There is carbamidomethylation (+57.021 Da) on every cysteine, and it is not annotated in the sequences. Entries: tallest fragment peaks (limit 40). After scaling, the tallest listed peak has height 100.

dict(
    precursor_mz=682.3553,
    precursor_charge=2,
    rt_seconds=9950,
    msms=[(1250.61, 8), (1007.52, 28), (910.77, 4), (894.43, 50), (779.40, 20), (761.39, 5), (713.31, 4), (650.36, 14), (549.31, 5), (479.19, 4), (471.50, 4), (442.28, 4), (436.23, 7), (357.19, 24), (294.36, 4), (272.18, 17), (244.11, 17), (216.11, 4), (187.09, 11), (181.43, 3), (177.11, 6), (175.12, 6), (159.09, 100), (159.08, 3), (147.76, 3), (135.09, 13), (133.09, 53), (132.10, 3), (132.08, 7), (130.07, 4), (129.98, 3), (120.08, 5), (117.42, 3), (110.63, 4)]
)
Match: LGWIDETLFNR
How sure: very high, 99%
PTMs: none
Formula: C63H94N16O18
Calculated monoisotopic mass: 1362.6932 Da
Precursor error: +2.1 ppm
Share of listed intensity explained: 65%
Bonds covered: 8 of 10
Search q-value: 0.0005
Source protein: 3-dehydroquinate synthase, chloroplastic (LOC112290599, A0A2K1JN40)
Protein's organism: Physcomitrium patens
Measured neutral mass: 1362.696 Da
Peak assignments:
120.08 imm F
159.09 imm W
175.12 y1
216.11 GW-CO internal
244.11 GW internal
357.19 b3
436.23 y3
549.31 y4
650.36 y5
761.39 y6-H2O
779.40 y6
894.43 y7
1007.52 y8
1250.61 y10

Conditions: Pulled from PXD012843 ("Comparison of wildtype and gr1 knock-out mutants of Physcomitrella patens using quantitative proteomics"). Material from Physcomitrium patens was analysed. Peptides were produced with trypsin as the protease. Setup: Q Exactive, HCD.